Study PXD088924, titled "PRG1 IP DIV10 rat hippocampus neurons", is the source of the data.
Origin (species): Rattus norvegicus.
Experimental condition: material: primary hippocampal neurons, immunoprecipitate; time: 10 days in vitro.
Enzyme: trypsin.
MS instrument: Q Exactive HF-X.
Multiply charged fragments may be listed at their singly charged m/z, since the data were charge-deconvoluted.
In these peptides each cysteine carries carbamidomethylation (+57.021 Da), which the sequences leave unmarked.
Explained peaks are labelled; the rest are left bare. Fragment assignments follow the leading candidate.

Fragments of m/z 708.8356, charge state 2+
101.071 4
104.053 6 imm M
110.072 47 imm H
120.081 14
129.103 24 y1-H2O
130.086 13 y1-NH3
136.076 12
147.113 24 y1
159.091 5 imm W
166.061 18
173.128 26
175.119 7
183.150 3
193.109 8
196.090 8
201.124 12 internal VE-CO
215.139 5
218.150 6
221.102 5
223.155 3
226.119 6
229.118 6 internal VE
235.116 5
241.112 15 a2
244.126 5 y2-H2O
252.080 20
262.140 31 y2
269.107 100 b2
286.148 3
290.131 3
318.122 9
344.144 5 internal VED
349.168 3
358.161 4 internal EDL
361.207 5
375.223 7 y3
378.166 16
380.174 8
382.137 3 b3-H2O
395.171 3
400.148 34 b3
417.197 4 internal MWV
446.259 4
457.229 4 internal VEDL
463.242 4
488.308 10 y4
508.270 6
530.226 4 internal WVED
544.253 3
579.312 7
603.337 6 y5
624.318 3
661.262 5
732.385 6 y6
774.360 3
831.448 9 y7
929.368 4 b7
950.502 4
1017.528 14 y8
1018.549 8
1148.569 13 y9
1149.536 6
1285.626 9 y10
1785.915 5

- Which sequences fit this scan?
  MHMWVEDLLDK
Est. probability: 99%

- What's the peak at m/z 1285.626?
  Peak at m/z 1285.626, assigned y10: the last 10 residues (HMWVEDLLDK), charge 1+.

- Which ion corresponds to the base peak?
  Ion: b2. m/z: 269.107. Corresponds to the first 2 residues (MH), charge 1+.